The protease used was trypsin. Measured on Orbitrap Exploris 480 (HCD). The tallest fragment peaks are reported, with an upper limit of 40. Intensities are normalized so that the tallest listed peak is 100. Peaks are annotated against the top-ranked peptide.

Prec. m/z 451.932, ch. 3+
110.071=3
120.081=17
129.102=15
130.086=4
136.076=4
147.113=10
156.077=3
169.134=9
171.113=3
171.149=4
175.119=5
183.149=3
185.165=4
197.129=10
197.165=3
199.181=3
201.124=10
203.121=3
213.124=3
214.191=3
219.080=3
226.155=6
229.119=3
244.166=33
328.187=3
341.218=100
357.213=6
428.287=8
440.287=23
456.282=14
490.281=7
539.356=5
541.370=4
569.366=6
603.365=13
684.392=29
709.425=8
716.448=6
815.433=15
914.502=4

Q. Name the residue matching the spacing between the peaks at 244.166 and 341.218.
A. Difference 97.052, in line with proline (P) (residue mass 97.053).

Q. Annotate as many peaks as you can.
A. 147.113 (y1 +K); 244.166 (y2 +P); 341.218 (y3 +P); 171.113 (y3++); 440.287 (y4 +V); 539.356 (y5 +V); 357.213 (b3 +KID); 456.282 (b4 +V); 569.366 (b5 +L); 684.392 (b6 +D); 815.433 (b7 +M); 914.502 (b8 +V); 129.102 (y1-H2O); 130.086 (y1-NH3); 226.155 (y2-H2O); 490.281 (y9-H2O++); 214.191 (a2); 428.287 (a4); 541.370 (a5); 169.134 (internal VP-CO); 197.129 (internal VP); 201.124 (internal ID-CO); 229.119 (internal ID); 328.187 (internal IDV)

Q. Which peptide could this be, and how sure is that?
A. KIDVLDMVVPPK (0.99)

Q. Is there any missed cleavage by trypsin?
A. Yes; the enzyme missed 1, after K1.

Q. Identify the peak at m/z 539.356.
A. It is y5 at m/z 539.356: the last 5 residues (VVPPK), charge 1+.

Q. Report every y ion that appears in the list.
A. y1, y2, y3, y4 and y5.